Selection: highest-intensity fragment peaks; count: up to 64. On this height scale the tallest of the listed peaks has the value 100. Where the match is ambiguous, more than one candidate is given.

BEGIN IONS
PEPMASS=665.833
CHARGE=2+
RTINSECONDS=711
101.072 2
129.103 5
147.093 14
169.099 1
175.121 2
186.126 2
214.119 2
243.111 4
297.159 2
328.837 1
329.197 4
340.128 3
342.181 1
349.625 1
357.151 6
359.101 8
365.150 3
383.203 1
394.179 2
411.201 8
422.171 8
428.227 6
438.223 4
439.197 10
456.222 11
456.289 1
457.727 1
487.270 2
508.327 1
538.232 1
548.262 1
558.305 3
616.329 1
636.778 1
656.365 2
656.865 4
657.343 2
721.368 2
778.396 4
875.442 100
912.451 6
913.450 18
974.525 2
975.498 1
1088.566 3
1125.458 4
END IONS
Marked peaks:
  101.072 immonium Q
  169.099 internal-AP
  175.121 y1
  186.126 internal-NV-28
  214.119 internal-NV
  243.111 b3
  329.197 y3
  340.128 b4-17
  342.181 internal-QNV
  357.151 b4
  383.203 y4-17
  428.227 a5
  438.223 y9^2
  439.197 b5-17
  456.222 b5
  487.270 y5
  558.305 y6
  721.368 y7
  778.396 y8
  875.442 y9
  974.525 y10
  1088.566 y11
Suggested sequence: GGQNVPGYASAPGR
Assignment confidence: near certain
Modifications: none; Calculated mass: 1329.6426 Da; Matched intensity: 64%; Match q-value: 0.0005; Protein: Af2391 predicted (DEACI_1023, A0A8S0X3Y9); Protein positions: 24-37; Neutral mass: 1329.651 Da

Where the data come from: The sample was taken from Acididesulfobacillus acetoxydans. The sample: strain: DSM 29876; material: cells; medium: anoxic basal medium with glycerol and yeast extract; time: mid-exponential phase; treatment: sulfate as electron acceptor (20 mM sulfate). Digestion protease: trypsin. Mass spectrometer: Orbitrap Exploris 480. Fragmentation method: HCD.